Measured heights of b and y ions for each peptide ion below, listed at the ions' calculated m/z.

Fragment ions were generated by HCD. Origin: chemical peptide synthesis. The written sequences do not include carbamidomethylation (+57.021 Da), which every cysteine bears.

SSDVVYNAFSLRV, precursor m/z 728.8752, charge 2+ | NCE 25
{118.086, 1} = y1
{175.071, 4} = b2
{274.187, 12} = y2
{290.098, 44} = b3
{387.271, 5} = y3
{389.167, 61} = b4
{474.303, 22} = y4
{485.261, 1} = y8++
{488.235, 34} = b5
{534.795, 1} = y9++
{584.330, 1} = y10++
{621.372, 23} = y5
{641.843, 1} = y11++
{651.298, 7} = b6
{670.336, 4} = b12++
{685.359, 1} = y12++
{692.409, 19} = y6
{765.341, 2} = b7
{806.452, 40} = y7
{836.378, 6} = b8
{969.515, 100} = y8
{983.447, 2} = b9
{1068.584, 53} = y9
{1070.479, 1} = b10
{1167.652, 5} = y10
{1183.563, 1} = b11
{1282.679, 3} = y11

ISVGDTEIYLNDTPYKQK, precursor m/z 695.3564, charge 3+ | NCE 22
{147.113, 2} = y1
{201.123, 57} = b2
{275.171, 2} = y2
{300.192, 2} = b3
{332.195, 1} = y5++
{357.213, 3} = b4
{382.719, 2} = y6++
{403.266, 1} = y3
{472.240, 3} = b5
{497.254, 1} = y8++
{553.796, 2} = y9++
{635.327, 4} = y10++
{663.382, 8} = y5
{691.869, 5} = y11++
{702.330, 1} = b7
{756.391, 6} = y12++
{764.430, 3} = y6
{806.914, 12} = y13++
{815.415, 1} = b8
{864.428, 16} = y14++
{879.457, 2} = y7
{892.939, 90} = y15++
{942.473, 100} = y16++
{978.478, 3} = b9
{985.989, 82} = y17++
{993.500, 3} = y8
{1106.584, 1} = y9
{1269.647, 2} = y10

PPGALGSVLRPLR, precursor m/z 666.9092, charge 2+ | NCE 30
{175.119, 24} = y1
{323.171, 8} = b4
{385.256, 12} = y3
{436.255, 9} = b5
{493.277, 2} = b6
{523.311, 3} = b11++
{569.856, 15} = y11++
{579.853, 3} = b12++
{618.383, 100} = y12++
{897.563, 7} = y8
{948.562, 10} = b10
{1010.647, 2} = y9
{1138.705, 3} = y11
{1158.699, 9} = b12
{1235.758, 2} = y12

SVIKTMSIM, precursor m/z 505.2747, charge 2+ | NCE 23
{150.058, 100} = y1
{187.108, 40} = b2
{263.142, 18} = y2
{710.358, 16} = y6
{747.407, 28} = b7
{823.442, 98} = y7
{860.491, 54} = b8

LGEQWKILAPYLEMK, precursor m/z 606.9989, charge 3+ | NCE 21
{147.113, 1} = y1
{171.113, 4} = b2
{278.153, 6} = y2
{300.155, 4} = b3
{371.698, 1} = b6++
{390.702, 78} = y6++
{407.196, 1} = y3
{426.220, 18} = y7++
{428.240, 10} = b7++
{482.762, 3} = y8++
{484.782, 20} = b8++
{520.300, 32} = b9++
{568.827, 2} = b10++
{603.352, 4} = y10++
{614.293, 18} = b5
{683.343, 6} = y5
{696.391, 7} = y11++
{742.388, 8} = b6
{760.421, 6} = y12++
{771.422, 2} = b13++
{780.396, 100} = y6
{824.942, 11} = y13++
{836.942, 1} = b14++
{851.433, 35} = y7
{853.453, 29} = y14++
{855.472, 17} = b7
{964.517, 10} = y8
{968.556, 12} = b8
{1039.594, 27} = b9
{1077.601, 2} = y9

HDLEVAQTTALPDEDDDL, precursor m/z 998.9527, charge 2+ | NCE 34
{132.102, 18} = y1
{253.093, 47} = b2
{366.177, 38} = b3
{495.220, 85} = b4
{594.288, 77} = b5
{665.325, 40} = b6
{793.384, 27} = b7
{818.305, 100} = y7
{894.432, 25} = b8
{1066.516, 49} = b10
{1179.600, 22} = b11

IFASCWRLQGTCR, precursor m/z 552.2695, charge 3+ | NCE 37
{175.119, 28} = y1
{261.160, 12} = b2
{335.150, 2} = y2
{445.735, 3} = y7++
{493.219, 9} = y4
{538.775, 7} = y8++
{618.790, 7} = y9++
{621.277, 7} = y5
{662.306, 29} = y10++
{697.824, 100} = y11++
{734.361, 13} = y6
{771.359, 59} = y12++

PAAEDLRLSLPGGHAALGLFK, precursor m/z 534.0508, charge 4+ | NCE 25
{147.113, 1} = y1
{169.097, 2} = b2
{240.134, 1} = b3
{294.181, 1} = y2
{369.177, 1} = b4
{377.198, 1} = b7++
{428.756, 1} = y8++
{457.266, 1} = y9++
{464.287, 1} = y4
{472.253, 2} = b14+++
{477.256, 1} = b9++
{484.204, 7} = b5
{495.932, 1} = b15+++
{519.611, 1} = b16+++
{533.798, 3} = b10++
{534.303, 100} = y11++
{550.667, 20} = y16+++
{557.306, 1} = b17+++
{576.313, 1} = b18+++
{577.371, 1} = y5
{589.009, 1} = y17+++
{590.846, 1} = y12++
{610.835, 1} = b12++
{632.023, 1} = y18+++
{634.362, 1} = y13++
{639.346, 1} = b13++
{648.408, 1} = y6
{655.702, 5} = y19+++
{679.381, 5} = y20+++
{690.904, 1} = y14++
{707.875, 1} = b14++
{719.445, 1} = y7
{863.965, 1} = b18++
{920.507, 1} = b19++
{970.547, 1} = y10
{1066.589, 1} = b10
{1067.600, 1} = y11

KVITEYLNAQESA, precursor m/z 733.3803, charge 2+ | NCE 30
{177.087, 100} = y2
{228.171, 17} = b2
{306.130, 22} = y3
{341.255, 61} = b3
{434.188, 18} = y4
{442.302, 14} = b4
{481.271, 19} = b8++
{516.790, 49} = b9++
{571.345, 45} = b5
{645.340, 23} = b11++
{688.856, 6} = b12++
{732.352, 9} = y7
{734.408, 76} = b6
{847.492, 66} = b7
{961.535, 63} = b8
{1032.572, 61} = b9
{1160.631, 41} = b10
{1289.674, 14} = b11